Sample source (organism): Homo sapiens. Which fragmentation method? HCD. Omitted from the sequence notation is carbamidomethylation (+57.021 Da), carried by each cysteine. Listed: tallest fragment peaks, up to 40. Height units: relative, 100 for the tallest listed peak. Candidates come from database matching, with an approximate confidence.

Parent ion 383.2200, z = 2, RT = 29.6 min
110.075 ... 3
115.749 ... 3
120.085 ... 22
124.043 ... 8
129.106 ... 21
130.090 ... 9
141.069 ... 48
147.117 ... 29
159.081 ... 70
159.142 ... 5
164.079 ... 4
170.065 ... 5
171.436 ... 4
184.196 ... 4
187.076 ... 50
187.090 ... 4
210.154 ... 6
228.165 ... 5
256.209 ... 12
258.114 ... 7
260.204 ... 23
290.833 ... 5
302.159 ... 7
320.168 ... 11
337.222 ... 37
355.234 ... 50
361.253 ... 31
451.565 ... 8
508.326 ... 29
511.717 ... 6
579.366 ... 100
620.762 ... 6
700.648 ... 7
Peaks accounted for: no assignments
Assignment: WAFTLK
How sure: uncertain, 60%
Neutral mass: 764.425 Da